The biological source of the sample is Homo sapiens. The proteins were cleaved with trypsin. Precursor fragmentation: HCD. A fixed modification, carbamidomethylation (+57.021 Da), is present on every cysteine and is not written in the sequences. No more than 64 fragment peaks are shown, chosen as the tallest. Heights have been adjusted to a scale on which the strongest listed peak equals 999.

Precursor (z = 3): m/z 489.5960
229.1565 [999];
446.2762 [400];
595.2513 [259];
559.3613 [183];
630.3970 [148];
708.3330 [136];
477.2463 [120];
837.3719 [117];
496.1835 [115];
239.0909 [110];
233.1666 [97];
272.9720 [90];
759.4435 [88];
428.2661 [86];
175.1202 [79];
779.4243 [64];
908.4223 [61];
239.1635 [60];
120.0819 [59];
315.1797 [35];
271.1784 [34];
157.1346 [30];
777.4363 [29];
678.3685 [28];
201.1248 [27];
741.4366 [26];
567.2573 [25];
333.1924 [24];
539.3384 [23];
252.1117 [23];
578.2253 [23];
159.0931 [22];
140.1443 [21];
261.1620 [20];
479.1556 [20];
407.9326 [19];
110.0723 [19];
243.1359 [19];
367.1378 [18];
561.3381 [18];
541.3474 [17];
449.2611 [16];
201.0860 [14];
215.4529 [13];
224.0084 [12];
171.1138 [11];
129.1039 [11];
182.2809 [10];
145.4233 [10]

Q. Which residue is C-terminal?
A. R (arginine).

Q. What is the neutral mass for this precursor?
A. 1465.766 Da; that is (m/z − 1.00728) times 3.

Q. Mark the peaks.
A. 175.1202 [y1]; 333.1924 [y3]; 446.2762 [y4]; 559.3613 [y5]; 630.3970 [y6]; 759.4435 [y7]; 252.1117 [b2]; 367.1378 [b3]; 496.1835 [b4]; 595.2513 [b5]; 708.3330 [b6]; 837.3719 [b7]; 908.4223 [b8]; 315.1797 [y3-H2O]; 428.2661 [y4-H2O]; 541.3474 [y5-H2O]; 271.1784 [y5-H2O 2+]; 741.4366 [y7-H2O]; 479.1556 [b4-NH3]; 578.2253 [b5-NH3]; 567.2573 [a5]; 201.1248 [LS internal]; 243.1359 [LE internal]; 110.0723 [immonium H]

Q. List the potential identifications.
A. NHDEVLEALLSAR - 0.99

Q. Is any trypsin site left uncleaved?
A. None were missed.

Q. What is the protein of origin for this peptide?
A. Ankyrin repeat and SOCS box protein 2 (ASB2, Q96Q27), residues 380 to 392.

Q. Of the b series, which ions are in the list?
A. b2, b3, b4, b5, b6, b7 and b8.